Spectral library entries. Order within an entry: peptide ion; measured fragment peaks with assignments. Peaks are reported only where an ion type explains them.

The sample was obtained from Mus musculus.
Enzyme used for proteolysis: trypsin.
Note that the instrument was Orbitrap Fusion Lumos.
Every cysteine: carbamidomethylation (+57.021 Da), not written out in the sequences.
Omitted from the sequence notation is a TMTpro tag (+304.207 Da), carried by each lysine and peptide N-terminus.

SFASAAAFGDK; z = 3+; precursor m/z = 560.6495
(115.0871, 3) AA-28 internal
(120.0812, 100) immonium F
(143.0817, 3) AA internal
(177.1033, 4) FG-28 internal
(191.1188, 7) FA-28 internal
(205.0992, 4) FG internal
(219.1130, 3) FA internal
(230.1163, 2) ASA internal
(305.2153, 14) intact tag
(392.2479, 10) b1
(451.3231, 37) y1
(521.3041, 3) b2-18
(539.3173, 20) b2
(566.3511, 17) y2
(605.3627, 4) y3-18
(610.3526, 28) b3
(623.3713, 52) y3
(669.3955, 3) a4
(679.3763, 81) b4-18
(697.3849, 51) b4
(740.4274, 8) a5
(750.4175, 9) b5-18
(768.4227, 40) b5
(770.4488, 12) y4
(839.4598, 21) b6
(841.4806, 4) y5
(910.4970, 10) b7
Confidence: confident, 99%

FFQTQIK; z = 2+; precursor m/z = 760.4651
(101.0715, 9) immonium Q
(120.0812, 38) immonium F
(305.2165, 79) intact tag
(424.2899, 45) a1
(451.3224, 100) y1
(452.2829, 90) b1
(564.4060, 46) y2
(571.3575, 11) a2
(599.3530, 42) b2
(675.4368, 9) y3-17
(692.4652, 25) y3
(699.4141, 19) a3
(727.4139, 57) b3
(793.5181, 41) y4
(810.4561, 10) b4-18
(811.4387, 5) b4-17
(828.4575, 33) b4
(921.5649, 12) y5
(928.5216, 11) a5
(938.5123, 14) b5-18
(956.5201, 41) b5
(1041.6025, 7) a6
(1068.6444, 13) y6
(1069.6111, 23) b6
Confidence: confident, 99%

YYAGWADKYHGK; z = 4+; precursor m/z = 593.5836
(110.0718, 96) immonium H
(136.0763, 52) immonium Y
(159.0923, 61) immonium W
(244.1075, 6) GW internal
(305.2162, 48) intact tag
(440.2865, 14) a1
(451.3225, 100) y1
(468.2805, 43) b1
(508.3443, 57) y2
(548.3365, 11) DK internal
(603.3462, 5) a2
(619.3785, 10) ADK internal
(620.8839, 5) y5^2
(631.3442, 28) b2
(645.4019, 29) y3
(702.3823, 25) b3
(759.4023, 47) b4
(782.4275, 13) b8^2
(808.4570, 8) y4
(863.9586, 4) b9^2
(864.4639, 6) b9^2 13C
(945.4775, 4) b5
(1016.5204, 4) b6
(1131.5345, 6) b7
Confidence: confident, 99%

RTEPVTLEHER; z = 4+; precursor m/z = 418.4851
(102.0552, 42) immonium E
(110.0717, 100) immonium H
(112.0876, 18) immonium R-17
(157.1094, 4) y1-18
(158.0932, 17) y1-17
(175.1196, 80) y1
(221.1166, 21) y3^2
(304.1630, 16) y2
(305.2149, 32) intact tag
(346.2083, 62) b3^2
(394.7351, 33) b4^2
(424.1939, 8) y3-17
(441.2232, 42) y3
(444.2695, 26) b5^2
(485.7875, 22) b6-18^2
(494.7945, 14) b6^2
(552.2559, 11) y4-18
(570.2606, 29) y4
(683.3515, 20) y5
(784.3987, 13) y6
Confidence: confident, 99%